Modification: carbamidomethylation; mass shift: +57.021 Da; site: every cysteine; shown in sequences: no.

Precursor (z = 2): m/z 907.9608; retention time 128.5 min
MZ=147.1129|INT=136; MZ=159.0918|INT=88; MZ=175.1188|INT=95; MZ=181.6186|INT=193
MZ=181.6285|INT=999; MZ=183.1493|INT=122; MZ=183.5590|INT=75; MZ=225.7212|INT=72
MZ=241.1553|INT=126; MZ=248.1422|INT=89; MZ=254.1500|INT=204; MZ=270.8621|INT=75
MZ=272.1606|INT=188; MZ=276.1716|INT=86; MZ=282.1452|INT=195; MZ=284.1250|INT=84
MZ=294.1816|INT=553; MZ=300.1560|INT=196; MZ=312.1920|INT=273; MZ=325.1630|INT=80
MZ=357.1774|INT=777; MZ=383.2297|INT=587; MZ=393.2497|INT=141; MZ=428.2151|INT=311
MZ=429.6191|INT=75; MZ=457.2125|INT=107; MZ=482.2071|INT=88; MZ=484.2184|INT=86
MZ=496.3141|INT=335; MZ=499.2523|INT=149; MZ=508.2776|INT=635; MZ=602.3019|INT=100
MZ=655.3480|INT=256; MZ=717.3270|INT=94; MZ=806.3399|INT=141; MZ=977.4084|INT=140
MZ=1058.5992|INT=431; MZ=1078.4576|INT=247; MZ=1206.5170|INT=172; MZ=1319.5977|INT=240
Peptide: [+27.9949]-VIAALLQTMEDQGNQR (probable)
Modifications: formylation on the N-terminus
Calculated monoisotopic mass: 1813.8992 Da
Intensity explained: 34%
Precursor neutral mass: 1813.907 Da
Stretches of unproven order: V1-I2, M9-E10, Q12-Q15
Assignments:
175.1188 y1
602.3019 y5
717.3270 y6
977.4084 y8
1078.4576 y9
1206.5170 y10
1319.5977 y11
241.1553 b2
312.1920 b3
383.2297 b4
496.3141 b5
457.2125 y4-NH3
294.1816 b3-H2O

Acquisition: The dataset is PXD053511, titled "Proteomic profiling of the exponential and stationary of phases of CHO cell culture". The sample material stems from Cricetulus griseus. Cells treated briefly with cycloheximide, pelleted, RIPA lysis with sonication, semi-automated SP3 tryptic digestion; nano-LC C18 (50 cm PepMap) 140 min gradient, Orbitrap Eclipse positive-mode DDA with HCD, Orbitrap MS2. Conditions of this sample: strain: CHO-K1GS (non-antibody producing); material: cell pellet; medium: CD FortiCHO with 4 mM L-glutamine; treatment: cycloheximide before harvest; dose: 100 µg/ml for 5 min; time: 96 h (exponential phase). Enzyme: trypsin. For these measurements the instrument was Orbitrap Eclipse and fragmentation was done by HCD.